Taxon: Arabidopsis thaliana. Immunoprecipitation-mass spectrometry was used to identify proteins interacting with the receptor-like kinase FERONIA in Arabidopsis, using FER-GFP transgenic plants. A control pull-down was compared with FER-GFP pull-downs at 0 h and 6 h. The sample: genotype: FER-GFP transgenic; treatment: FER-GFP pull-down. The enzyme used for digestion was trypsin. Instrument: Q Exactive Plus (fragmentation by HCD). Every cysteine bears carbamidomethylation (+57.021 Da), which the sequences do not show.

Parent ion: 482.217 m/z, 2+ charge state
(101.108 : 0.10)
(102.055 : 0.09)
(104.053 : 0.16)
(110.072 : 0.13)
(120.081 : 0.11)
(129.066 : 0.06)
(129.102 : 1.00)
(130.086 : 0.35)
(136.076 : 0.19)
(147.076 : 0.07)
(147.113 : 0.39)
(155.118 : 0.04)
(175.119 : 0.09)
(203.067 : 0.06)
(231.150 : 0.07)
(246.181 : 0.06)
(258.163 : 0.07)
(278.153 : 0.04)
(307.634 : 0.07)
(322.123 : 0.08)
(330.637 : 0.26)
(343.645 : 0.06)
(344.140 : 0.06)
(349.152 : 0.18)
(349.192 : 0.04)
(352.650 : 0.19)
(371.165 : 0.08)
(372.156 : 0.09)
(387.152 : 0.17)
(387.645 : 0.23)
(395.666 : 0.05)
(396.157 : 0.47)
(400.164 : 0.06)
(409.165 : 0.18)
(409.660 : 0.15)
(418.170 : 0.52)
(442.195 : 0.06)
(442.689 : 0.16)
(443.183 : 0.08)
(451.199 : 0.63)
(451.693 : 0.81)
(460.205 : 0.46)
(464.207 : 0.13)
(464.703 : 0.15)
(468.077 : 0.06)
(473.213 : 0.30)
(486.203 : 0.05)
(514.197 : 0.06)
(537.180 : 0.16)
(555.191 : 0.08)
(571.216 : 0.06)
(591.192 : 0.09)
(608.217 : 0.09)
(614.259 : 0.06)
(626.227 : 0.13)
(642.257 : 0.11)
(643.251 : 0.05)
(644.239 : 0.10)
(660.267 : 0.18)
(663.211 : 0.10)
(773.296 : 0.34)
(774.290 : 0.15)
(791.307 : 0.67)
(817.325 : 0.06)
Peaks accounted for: {"147.11": "y1 +K", "278.15": "y2 +M", "349.19": "y3 +A", "418.17": "y7 2+", "514.20": "b4", "343.65": "b6 2+ +TA", "817.33": "b7 +M", "409.17": "b7 2+", "129.10": "y1-H2O", "130.09": "y1-NH3", "409.66": "y7-NH3 2+", "258.16": "b2-H2O", "400.16": "b7-H2O 2+", "101.11": "a1", "486.20": "a4", "473.21": "prec-H2O 2+", "104.05": "immonium M", "120.08": "immonium F"}
First choice: KFAETAMK with a calcium ion in place of two protons (+37.947 Da) (unlocalised), 90%
Observed mass: 962.419 Da